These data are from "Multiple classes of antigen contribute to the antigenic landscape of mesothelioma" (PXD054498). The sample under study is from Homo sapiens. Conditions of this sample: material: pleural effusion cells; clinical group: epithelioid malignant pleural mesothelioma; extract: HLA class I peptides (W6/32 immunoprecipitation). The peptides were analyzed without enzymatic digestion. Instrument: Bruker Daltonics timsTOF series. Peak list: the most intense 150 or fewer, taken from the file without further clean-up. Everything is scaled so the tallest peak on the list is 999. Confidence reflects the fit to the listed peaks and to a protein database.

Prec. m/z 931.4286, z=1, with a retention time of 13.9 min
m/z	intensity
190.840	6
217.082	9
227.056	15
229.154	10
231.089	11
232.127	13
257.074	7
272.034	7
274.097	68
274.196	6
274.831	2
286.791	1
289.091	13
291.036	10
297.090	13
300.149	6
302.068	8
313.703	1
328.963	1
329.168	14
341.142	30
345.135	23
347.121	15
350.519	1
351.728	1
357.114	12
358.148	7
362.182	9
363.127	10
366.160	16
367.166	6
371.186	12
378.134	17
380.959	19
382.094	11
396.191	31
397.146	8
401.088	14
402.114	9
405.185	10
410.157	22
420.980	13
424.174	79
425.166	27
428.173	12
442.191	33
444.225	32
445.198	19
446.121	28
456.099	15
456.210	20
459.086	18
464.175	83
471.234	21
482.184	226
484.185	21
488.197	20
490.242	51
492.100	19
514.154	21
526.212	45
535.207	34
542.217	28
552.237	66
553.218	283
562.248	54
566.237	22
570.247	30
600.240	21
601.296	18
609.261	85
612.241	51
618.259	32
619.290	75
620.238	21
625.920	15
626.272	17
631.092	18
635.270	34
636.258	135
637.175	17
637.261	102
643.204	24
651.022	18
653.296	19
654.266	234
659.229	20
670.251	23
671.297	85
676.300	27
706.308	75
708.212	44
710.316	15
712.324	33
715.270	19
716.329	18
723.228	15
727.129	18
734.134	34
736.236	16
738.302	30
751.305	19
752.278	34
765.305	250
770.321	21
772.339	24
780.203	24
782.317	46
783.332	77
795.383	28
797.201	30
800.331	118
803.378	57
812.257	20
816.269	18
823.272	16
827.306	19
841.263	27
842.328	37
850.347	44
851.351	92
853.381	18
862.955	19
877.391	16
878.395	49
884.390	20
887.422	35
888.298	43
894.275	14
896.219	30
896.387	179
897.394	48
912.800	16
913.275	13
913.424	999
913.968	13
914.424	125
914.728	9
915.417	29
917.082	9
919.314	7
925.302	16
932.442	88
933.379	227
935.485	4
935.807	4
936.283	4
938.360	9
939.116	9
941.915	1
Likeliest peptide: QPSEGATEL
Certainty: near certain
Formula: C38H62N10O17
Cleavages seen: 7 of 8
From protein: Ras-responsive element-binding protein 1 (RREB1, Q92766)
Location: 1294-1302
Residues the ladder does not order: G5-A6
Assignments: 362.182 [y3 +TEL] | 490.242 [y5 +GA] | 619.290 [y6 +E] | 706.308 [y7 +S] | 803.378 [y8 +P] | 442.191 [b4] | 570.247 [b6 +GA] | 671.297 [b7 +T] | 800.331 [b8 +E] | 601.296 [y6-H2O] | 424.174 [b4-H2O] | 425.166 [b4-NH3] | 482.184 [b5-NH3] | 552.237 [b6-H2O] | 553.218 [b6-NH3] | 653.296 [b7-H2O] | 654.266 [b7-NH3] | 782.317 [b8-H2O] | 783.332 [b8-NH3] | 772.339 [a8] | 913.424 [precursor-H2O] | 217.082 [SE internal] | 274.097 [SEG internal] | 345.135 [SEGA internal] | 914.424 [precursor-H2O M+1] | 915.417 [precursor-H2O M+2]